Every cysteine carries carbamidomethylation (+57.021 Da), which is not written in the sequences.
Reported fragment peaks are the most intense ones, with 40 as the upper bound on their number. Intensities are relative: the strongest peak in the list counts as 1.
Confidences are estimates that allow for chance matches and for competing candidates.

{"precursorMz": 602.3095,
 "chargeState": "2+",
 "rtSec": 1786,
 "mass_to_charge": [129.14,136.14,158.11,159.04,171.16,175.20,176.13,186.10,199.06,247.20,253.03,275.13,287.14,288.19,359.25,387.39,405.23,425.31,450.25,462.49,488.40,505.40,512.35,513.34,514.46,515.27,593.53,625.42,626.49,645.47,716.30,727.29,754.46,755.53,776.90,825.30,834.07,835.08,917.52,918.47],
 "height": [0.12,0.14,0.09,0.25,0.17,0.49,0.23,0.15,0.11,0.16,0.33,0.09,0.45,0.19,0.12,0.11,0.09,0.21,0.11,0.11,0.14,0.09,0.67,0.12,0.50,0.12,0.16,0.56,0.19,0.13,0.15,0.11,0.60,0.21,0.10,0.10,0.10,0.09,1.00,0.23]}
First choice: TGQYELSHLR (prob. 0.99)
Elemental formula: C52H82N16O17 | Calculated mass: 1202.6044 Da | Intensity explained: 66% | Bond coverage: 7 of 9 | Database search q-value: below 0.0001 | Taxon: Mycolicibacterium smegmatis | Precursor neutral mass: 1202.604 Da
Peaks accounted for: 175.20 (y1) | 425.31 (y3) | 512.35 (y4) | 625.42 (y5) | 754.46 (y6) | 917.52 (y7) | 159.04 (b2) | 287.14 (b3) | 450.25 (b4) | 158.11 (y1-17) | 514.46 (y8-18(2+)) | 593.53 (precursor-18(2+)) | 136.14 (immonium Y) | 513.34 (y4 iso1) | 626.49 (y5 iso1) | 755.53 (y6 iso1) | 918.47 (y7 iso1)

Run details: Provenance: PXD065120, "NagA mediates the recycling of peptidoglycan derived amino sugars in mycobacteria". Organism(s): Mycolicibacterium smegmatis. Experimental condition: material: whole cells; medium: Middlebrook 7H9; time: mid-exponential phase (OD600 0.8); genotype: nagA deletion mutant. The proteins underwent trypsin digestion. Source instrument: Orbitrap Fusion. Fragment tolerance: 0.5 m/z.